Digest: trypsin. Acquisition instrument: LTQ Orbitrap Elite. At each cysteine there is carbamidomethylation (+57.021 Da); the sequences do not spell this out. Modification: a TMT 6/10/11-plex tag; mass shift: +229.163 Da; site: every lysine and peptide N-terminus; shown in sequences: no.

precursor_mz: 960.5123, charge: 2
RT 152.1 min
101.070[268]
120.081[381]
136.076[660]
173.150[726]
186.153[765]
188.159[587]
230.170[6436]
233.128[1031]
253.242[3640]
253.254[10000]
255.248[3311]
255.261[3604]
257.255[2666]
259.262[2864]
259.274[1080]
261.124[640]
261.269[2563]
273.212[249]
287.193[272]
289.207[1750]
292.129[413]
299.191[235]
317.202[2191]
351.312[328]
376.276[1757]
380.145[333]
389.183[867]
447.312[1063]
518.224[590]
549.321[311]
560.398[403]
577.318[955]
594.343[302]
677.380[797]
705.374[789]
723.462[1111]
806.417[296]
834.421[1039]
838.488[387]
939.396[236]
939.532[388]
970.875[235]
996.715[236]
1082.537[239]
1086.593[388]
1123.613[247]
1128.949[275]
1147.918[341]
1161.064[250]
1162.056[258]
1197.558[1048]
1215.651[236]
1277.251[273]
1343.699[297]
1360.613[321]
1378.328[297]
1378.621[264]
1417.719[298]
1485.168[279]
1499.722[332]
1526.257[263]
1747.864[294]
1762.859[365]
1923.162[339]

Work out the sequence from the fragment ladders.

With a charge of 2+, the precursor at m/z 960.5123 amounts to 1919.010 Da as a neutral molecule.

y series (read from the C-terminus; start 19.018, water plus a proton):
y1 376.276: +357.258 = K(+229.16)
y2 447.312: +71.036 = A
y3 560.398: +113.086 = L/I
y4 723.462: +163.064 = Y
y5 838.488: +115.026 = D
y6 939.532: +101.044 = T
y7 1086.593: +147.061 = F
y8 1215.651: +129.058 = E
y9 1343.699: +128.048 = Q
Between the last y ion and the whole peptide (MH+): 576.32 = a gap (residues unknown)

b series (read from the N-terminus; start 1.007, a proton):
b1 317.202: +316.195 = S with the terminal +229.16
b3 577.318: +260.116 = a gap consistent with L/I + M(+15.99), or P + Y
b4 705.374: +128.056 = Q
b5 834.421: +129.047 = E
b7 1082.537: +248.116 = a gap consistent with F + T
b8 1197.558: +115.021 = D
b9 1360.613: +163.055 = Y
Last b ion to MH+ minus water: 541.39 = a gap (residues unknown)

Putting the steps together: S[260.116]QEFTDYLAK. This is not a full sequence. L stands for leucine or isoleucine, which have the same mass.

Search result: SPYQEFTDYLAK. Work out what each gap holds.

PY weighs 260.116, for the gap of 260.116.
The peptide's calculated mass is 1919.008 Da.

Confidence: firm, 99%
Fragment assignments: 230.170 [cleaved tag] | 317.202 [b1] | 376.276 [y1] | 289.207 [a1] | 723.462 [y4] | 447.312 [y2] | 1197.558 [b8] | 834.421 [b5] | 577.318 [b3] | 389.183 [int PYQ] | 677.380 [a4] | 705.374 [b4] | 136.076 [immonium Y] | 518.224 [int PYQE] | 560.398 [y3] | 939.532 [y6] | 1086.593 [y7] | 838.488 [y5] | 120.081 [immonium F] | 380.145 [int TDY] | 1360.613 [b9] | 549.321 [a3] | 1343.699 [y9] | 101.070 [immonium Q] | 1082.537 [b7] | 1215.651 [y8]